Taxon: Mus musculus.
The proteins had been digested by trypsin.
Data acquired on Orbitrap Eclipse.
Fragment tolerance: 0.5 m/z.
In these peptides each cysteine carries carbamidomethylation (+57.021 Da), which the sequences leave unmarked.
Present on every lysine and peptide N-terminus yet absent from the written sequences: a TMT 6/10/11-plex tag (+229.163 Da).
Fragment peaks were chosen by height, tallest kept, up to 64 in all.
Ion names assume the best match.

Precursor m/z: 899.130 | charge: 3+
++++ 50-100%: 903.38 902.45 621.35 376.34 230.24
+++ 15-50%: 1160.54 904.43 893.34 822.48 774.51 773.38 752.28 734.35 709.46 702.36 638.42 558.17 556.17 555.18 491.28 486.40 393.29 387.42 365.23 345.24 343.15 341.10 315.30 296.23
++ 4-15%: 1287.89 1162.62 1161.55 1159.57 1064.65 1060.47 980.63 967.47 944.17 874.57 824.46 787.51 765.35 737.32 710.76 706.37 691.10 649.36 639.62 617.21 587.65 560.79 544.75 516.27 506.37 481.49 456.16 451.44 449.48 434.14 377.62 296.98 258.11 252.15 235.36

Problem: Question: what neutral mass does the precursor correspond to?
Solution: Evaluating 3 × (m/z − 1.00728) gives 2694.368 Da.

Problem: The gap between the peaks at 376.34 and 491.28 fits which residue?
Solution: For a gap of 114.94, the match is aspartate (D), with residue mass 115.03.

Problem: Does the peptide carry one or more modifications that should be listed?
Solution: No reportable modification.

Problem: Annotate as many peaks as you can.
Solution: 376.34 (y1) | 491.28 (y2) | 638.42 (y3) | 709.46 (y4) | 822.48 (y5) | 980.63 (y7) | 343.15 (b1) | 555.18 (b3) | 702.36 (b4) | 773.38 (b5) | 902.45 (b6) | 1159.57 (b8) | 737.32 (b11(2+)) | 765.35 (b12(2+)) | 1160.54 (b20(2+)) | 621.35 (y3-NH3) | 315.30 (a1) | 903.38 (b6+i)

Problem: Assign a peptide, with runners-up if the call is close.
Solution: LPDFAEWAQGQGDASAIAFDK
Confidence: 99%
Not ruled out: -

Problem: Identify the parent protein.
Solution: H2-M alpha (H2-DMa, Q31621), residues 82 to 102.

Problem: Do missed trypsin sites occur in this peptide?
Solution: Count: 0.